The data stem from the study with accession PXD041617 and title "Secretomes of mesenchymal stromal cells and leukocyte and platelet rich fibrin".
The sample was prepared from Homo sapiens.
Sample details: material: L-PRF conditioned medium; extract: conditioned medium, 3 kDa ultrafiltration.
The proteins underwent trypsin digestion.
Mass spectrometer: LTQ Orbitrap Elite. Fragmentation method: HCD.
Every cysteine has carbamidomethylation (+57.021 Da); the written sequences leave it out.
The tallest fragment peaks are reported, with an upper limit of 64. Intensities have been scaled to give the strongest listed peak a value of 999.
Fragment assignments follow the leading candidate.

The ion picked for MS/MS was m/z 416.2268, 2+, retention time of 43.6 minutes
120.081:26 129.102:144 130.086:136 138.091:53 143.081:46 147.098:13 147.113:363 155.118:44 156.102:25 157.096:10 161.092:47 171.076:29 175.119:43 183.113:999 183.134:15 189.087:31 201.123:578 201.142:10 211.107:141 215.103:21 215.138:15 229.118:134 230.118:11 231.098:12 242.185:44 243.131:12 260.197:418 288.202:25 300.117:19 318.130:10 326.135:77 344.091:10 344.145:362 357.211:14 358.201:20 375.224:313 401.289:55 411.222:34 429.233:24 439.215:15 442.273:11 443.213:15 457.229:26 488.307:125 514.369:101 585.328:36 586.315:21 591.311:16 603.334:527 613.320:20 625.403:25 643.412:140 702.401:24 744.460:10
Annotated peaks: {"147.11": "y1 +K", "260.20": "y2 +I", "375.22": "y3 +D", "488.31": "y4 +I", "603.33": "y5 +D", "702.40": "y6 +V", "229.12": "b2 +EV", "344.15": "b3 +D", "457.23": "b4 +I", "129.10": "y1-H2O", "130.09": "y1-NH3", "242.19": "y2-H2O", "357.21": "y3-H2O", "358.20": "y3-NH3", "585.33": "y5-H2O", "211.11": "b2-H2O", "326.14": "b3-H2O", "439.22": "b4-H2O", "201.12": "a2", "429.23": "a4", "215.10": "int(VD)", "443.21": "int(VDID)"}
Rank 1: EVDIDIK
Estimated confidence: 0.99
Modifications: none | Elemental formula: C36H62N8O14 | Monoisotopic mass: 830.4385 Da | Precursor mass error: +0.6 ppm | Intensity explained: 65% | From protein: Fibrinogen alpha chain (FGA, P02671) | Location: 170-176 | Peptide ends: one end was not made by the enzyme | Stretches of unproven order: none